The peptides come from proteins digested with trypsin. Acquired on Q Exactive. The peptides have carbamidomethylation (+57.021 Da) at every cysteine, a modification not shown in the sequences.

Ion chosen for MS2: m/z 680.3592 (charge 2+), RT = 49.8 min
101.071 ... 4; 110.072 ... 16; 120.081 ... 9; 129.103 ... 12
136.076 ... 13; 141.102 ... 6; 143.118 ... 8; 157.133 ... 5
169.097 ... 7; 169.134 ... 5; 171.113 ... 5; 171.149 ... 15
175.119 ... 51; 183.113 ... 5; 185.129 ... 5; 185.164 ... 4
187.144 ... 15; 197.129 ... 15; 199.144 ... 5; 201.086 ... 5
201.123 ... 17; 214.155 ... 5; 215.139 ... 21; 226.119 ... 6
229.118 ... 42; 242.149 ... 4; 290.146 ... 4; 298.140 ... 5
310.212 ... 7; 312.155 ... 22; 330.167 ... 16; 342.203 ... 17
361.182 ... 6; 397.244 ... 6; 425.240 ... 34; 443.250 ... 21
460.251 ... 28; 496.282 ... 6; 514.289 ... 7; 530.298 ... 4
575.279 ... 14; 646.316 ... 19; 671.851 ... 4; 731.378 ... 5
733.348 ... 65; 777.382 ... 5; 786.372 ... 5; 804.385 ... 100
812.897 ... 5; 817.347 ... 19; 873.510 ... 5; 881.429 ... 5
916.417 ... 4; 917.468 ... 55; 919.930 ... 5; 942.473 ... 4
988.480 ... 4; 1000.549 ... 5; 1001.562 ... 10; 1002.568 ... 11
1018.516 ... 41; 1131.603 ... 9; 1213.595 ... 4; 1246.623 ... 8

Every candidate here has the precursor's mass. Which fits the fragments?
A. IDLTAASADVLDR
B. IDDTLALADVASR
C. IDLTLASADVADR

C fits best. Totals of matched b and y ions: 10 for A, 4 for B and 15 for C.

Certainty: 99%
Annotation: int(VA-CO) = 143.118; int(LA-CO) = 157.133; int(VA) = 171.113; y1 = 175.119; int(LA) = 185.129; int(LT-CO) = 187.144; int(LT-H2O) = 197.129; a2 = 201.123; int(LT) = 215.139; b2 = 229.118; y2 = 290.146; int(DLT-H2O) = 312.155; int(DLT) = 330.167; b3 = 342.203; y3 = 361.182; b4-H2O = 425.240; b4 = 443.250; y4 = 460.251; y5 = 575.279; y6 = 646.316; precursor-NH3(2+) = 671.851; y7 = 733.348; y8-H2O = 786.372; y8 = 804.385; y9 = 917.468; y10 = 1018.516; y11 = 1131.603; y12 = 1246.623